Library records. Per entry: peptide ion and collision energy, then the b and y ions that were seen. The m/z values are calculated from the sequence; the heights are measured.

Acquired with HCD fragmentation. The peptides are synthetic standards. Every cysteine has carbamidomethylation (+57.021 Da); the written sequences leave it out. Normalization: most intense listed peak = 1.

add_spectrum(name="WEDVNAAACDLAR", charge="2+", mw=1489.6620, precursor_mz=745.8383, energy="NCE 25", ions={
    1316.558: (0.022, "b12+"),
    1304.590: (0.132, "y12+"),
    1245.521: (0.008, "b11+"),
    1175.547: (0.675, "y11+"),
    1132.436: (0.012, "b10+"),
    1060.520: (0.203, "y10+"),
    1017.409: (0.007, "b9+"),
    961.452: (1.000, "y9+"),
    857.379: (0.035, "b8+"),
    847.409: (0.512, "y8+"),
    786.342: (0.081, "b7+"),
    776.372: (0.912, "y7+"),
    715.305: (0.158, "b6+"),
    705.335: (0.674, "y6+"),
    652.799: (0.018, "y12++"),
    644.267: (0.095, "b5+"),
    634.298: (0.302, "y5+"),
    588.277: (0.011, "y11++"),
    530.764: (0.010, "y10++"),
    530.225: (0.222, "b4+"),
    481.230: (0.020, "y9++"),
    474.267: (0.082, "y4+"),
    431.156: (0.494, "b3+"),
    359.240: (0.086, "y3+"),
    316.129: (0.498, "b2+"),
    246.156: (0.069, "y2+"),
    175.119: (0.077, "y1+")
})

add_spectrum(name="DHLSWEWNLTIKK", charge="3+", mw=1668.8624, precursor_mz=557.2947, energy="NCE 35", ions={
    1068.453: (0.061, "b8+"),
    1031.588: (0.063, "y8+"),
    954.410: (0.083, "b7+"),
    902.546: (0.228, "y7+"),
    768.331: (0.624, "b6+"),
    716.466: (0.454, "y6+"),
    709.396: (0.035, "y11++"),
    652.854: (0.043, "y10++"),
    639.289: (0.273, "b5+"),
    609.338: (0.017, "y9++"),
    602.424: (0.366, "y5+"),
    534.730: (0.018, "b8++"),
    489.340: (0.488, "y4+"),
    477.709: (0.013, "b7++"),
    453.209: (0.409, "b4+"),
    451.777: (0.086, "y7++"),
    388.292: (0.179, "y3+"),
    384.669: (0.016, "b6++"),
    366.177: (0.647, "b3+"),
    358.737: (0.042, "y6++"),
    320.148: (0.031, "b5++"),
    301.715: (0.029, "y5++"),
    275.208: (0.426, "y2+"),
    253.093: (1.000, "b2+"),
    245.173: (0.018, "y4++"),
    147.113: (0.240, "y1+")
})

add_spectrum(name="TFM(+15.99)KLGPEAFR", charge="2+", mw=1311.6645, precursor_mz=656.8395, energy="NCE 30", ions={
    1064.556: (0.079, "y9+"),
    917.520: (0.272, "y8+"),
    791.412: (0.040, "b7+"),
    789.425: (0.646, "y7+"),
    694.359: (0.045, "b6+"),
    676.341: (1.000, "y6+"),
    637.338: (0.124, "b5+"),
    619.320: (0.268, "y5+"),
    606.316: (0.040, "y10++"),
    532.781: (0.265, "y9++"),
    524.254: (0.070, "b4+"),
    459.264: (0.073, "y8++"),
    396.159: (0.066, "b3+"),
    393.224: (0.088, "y3+"),
    322.187: (0.014, "y2+"),
    249.123: (0.130, "b2+"),
    175.119: (0.110, "y1+")
})

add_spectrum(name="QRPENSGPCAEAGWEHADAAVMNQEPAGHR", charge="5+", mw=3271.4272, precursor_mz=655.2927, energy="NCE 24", ions={
    1067.953: (0.062, "b20++"),
    1039.474: (0.044, "y9+"),
    908.433: (0.101, "y8+"),
    866.411: (0.050, "b8+"),
    835.366: (0.211, "y23+++"),
    835.355: (0.211, "b15++"),
    803.015: (0.101, "y22+++"),
    802.373: (0.096, "y15++"),
    769.359: (0.635, "b7+"),
    749.671: (0.249, "y21+++"),
    725.992: (0.204, "y20+++"),
    712.337: (0.200, "b6+"),
    688.626: (0.041, "b19+++"),
    682.978: (0.235, "y19+++"),
    666.332: (0.208, "y6+"),
    659.299: (0.194, "y18+++"),
    640.812: (0.064, "y12++"),
    625.305: (0.173, "b5+"),
    613.765: (0.095, "b11++"),
    578.266: (0.146, "y16+++"),
    549.243: (0.108, "b10++"),
    537.289: (1.000, "y5+"),
    535.251: (0.048, "y15+++"),
    520.241: (0.089, "y9++"),
    513.725: (0.097, "b9++"),
    511.262: (0.046, "b4+"),
    454.720: (0.032, "y8++"),
    440.236: (0.049, "y4+"),
    433.709: (0.119, "b8++"),
    385.183: (0.161, "b7++"),
    369.199: (0.029, "y3+"),
    356.672: (0.114, "b6++"),
    333.670: (0.025, "y6++"),
    313.156: (0.041, "b5++"),
    285.167: (0.145, "b2+"),
    269.148: (0.321, "y5++"),
    175.119: (0.091, "y1+")
})

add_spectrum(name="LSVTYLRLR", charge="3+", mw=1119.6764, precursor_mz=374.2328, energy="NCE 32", ions={
    833.488: (0.018, "b7+"),
    821.499: (0.086, "y6+"),
    557.388: (0.031, "y4+"),
    504.303: (1.000, "y8++"),
    460.787: (0.389, "y7++"),
    444.304: (0.017, "y3+"),
    411.253: (0.302, "y6++"),
    360.729: (0.074, "y5++"),
    288.203: (0.058, "y2+"),
    279.198: (0.020, "y4++"),
    222.656: (0.005, "y3++"),
    201.123: (0.088, "b2+"),
    175.119: (0.230, "y1+")
})

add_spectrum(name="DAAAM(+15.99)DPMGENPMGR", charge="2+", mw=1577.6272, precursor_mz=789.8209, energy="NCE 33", ions={
    1250.496: (0.073, "y11+"),
    1103.461: (0.236, "y10+"),
    988.434: (1.000, "y9+"),
    891.381: (0.080, "y8+"),
    760.341: (0.214, "y7+"),
    703.319: (0.031, "y6+"),
    574.277: (0.137, "y5+"),
    494.721: (0.072, "y9++"),
    460.234: (0.232, "y4+"),
    329.146: (0.171, "b4+"),
    258.108: (0.344, "b3+"),
    232.140: (0.094, "y2+"),
    187.071: (0.196, "b2+"),
    175.119: (0.154, "y1+")
})